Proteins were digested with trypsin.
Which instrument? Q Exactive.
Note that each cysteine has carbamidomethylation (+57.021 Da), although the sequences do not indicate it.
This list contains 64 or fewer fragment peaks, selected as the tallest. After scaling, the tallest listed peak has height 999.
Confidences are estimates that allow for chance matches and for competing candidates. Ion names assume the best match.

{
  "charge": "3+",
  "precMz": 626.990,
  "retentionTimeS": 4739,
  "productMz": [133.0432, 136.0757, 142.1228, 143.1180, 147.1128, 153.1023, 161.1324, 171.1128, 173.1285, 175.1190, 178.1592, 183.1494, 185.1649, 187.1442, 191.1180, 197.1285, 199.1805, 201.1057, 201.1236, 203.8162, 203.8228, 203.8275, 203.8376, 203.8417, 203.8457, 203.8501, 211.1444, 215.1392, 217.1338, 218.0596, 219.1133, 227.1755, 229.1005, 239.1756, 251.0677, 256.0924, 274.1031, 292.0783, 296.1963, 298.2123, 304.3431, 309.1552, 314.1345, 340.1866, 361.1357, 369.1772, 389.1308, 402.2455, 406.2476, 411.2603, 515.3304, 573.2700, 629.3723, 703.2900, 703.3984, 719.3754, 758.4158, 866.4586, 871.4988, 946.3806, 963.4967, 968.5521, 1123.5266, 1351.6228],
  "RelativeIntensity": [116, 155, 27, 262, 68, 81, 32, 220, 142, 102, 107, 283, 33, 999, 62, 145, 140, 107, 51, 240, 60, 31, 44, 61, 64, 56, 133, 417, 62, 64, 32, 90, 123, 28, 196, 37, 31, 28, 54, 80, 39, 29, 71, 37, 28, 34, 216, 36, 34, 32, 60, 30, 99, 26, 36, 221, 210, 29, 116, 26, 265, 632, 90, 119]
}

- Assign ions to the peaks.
  y1 (147.1128); y3 (406.2476); y6 (719.3754); y8 (963.4967); y9 (1123.5266); y11 (1351.6228); b2 (215.1392); b2-H2O (197.1285); b4-H2O (411.2603); a2 (187.1442); int(PTD) (314.1345); int(PMC) (389.1308); int(PTDMK) (573.2700); imm. C(cam) (133.0432)

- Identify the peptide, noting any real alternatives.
  TLITVPMCPFPTDMKK (secure, 99%)